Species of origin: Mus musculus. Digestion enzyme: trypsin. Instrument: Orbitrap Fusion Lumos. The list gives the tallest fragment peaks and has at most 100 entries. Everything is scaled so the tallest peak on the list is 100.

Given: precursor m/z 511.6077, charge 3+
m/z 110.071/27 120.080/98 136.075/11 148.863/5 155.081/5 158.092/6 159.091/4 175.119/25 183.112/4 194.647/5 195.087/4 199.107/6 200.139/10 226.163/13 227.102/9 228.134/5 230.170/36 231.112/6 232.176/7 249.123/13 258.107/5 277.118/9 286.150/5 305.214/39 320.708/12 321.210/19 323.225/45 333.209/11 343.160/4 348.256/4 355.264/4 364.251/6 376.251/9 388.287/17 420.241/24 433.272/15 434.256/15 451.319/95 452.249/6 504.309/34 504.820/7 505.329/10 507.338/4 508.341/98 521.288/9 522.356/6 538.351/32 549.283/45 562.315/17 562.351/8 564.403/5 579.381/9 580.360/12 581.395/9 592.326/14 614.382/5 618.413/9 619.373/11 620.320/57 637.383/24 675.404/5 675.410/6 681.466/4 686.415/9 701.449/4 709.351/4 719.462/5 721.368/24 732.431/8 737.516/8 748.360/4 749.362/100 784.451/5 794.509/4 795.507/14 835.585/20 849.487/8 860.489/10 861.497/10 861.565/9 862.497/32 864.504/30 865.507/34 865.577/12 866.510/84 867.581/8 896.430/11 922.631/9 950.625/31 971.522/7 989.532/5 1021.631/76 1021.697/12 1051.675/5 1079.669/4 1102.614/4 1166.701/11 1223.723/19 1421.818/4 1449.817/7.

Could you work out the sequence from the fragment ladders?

The 3+ precursor ion, m/z 511.6077, has neutral mass 1531.801 Da.

y ladder, starting at 19.018 for water plus a proton, read from the C-terminus:
y1 451.319: +432.301 = K(+304.21)
y2 508.341: +57.022 = G
y3 637.383: +129.042 = E
y4 784.451: +147.068 = F
How far from the last y ion to MH+? 748.36 = an unread stretch

b ladder as read from the N-terminus, with a proton (1.007) as the base:
b1 420.241: +419.234 = D with the terminal +304.21
b2 549.283: +129.042 = E
b3 620.320: +71.037 = A
b4 749.362: +129.042 = E
b5 896.430: +147.068 = F
Subtracting water and the last b ion from MH+: 618.37 = possibly K(+304.21) + W (order not shown)

The match is the peptide [TMTpro]-DEAEFEGK[TMTpro]. Its calculated mass is 1531.802 Da.

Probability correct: 99%
Peak labels: 451.32 [y1], 226.16 [y1 2+], 508.34 [y2], 637.38 [y3], 784.45 [y4], 420.24 [b1], 549.28 [b2], 620.32 [b3], 749.36 [b4], 896.43 [b5], 619.37 [y3-H2O], 521.29 [a2], 592.33 [a3], 721.37 [a4], 120.08 [imm F], 305.21 [whole tag]